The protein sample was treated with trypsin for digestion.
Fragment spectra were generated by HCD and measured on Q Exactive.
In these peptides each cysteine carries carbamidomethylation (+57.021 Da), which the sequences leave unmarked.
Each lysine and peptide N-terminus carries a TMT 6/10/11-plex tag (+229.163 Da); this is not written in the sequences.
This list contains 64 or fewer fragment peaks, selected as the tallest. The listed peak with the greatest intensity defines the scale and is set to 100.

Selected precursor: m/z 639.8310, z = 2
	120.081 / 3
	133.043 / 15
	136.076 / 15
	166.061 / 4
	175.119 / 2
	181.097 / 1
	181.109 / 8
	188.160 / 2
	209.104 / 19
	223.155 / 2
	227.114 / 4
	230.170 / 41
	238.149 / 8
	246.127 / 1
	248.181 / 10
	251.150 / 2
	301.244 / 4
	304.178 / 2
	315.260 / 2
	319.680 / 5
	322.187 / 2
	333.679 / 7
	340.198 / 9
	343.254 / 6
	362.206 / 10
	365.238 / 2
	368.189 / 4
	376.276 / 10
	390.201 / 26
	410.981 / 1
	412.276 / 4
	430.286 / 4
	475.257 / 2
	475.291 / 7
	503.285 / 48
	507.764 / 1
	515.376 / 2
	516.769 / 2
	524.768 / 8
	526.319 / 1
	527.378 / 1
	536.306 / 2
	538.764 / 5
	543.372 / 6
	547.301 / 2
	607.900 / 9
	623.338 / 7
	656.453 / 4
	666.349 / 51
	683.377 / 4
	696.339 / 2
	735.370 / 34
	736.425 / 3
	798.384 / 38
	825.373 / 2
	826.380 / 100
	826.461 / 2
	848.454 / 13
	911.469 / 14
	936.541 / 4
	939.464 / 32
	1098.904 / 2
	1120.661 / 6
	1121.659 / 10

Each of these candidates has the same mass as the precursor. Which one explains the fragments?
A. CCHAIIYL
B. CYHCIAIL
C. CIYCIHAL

Selected: C, CIYCIHAL.

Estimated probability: 98%
Fragment annotation: b4 = 826.38 | b3 = 666.35 | b2 = 503.29 | whole tag = 230.17 | a4 = 798.38 | b5 = 939.46 | b1 = 390.20 | internal-HA = 209.10 | imm. Y = 136.08 | imm. C(cam) = 133.04 | a5 = 911.47 | a1 = 362.21 | y3 = 340.20 | internal-HA-CO = 181.11 | a2 = 475.29 | b6 2+ = 538.76 | internal-IH-CO = 223.16 | internal-IH = 251.15 | y3-H2O = 322.19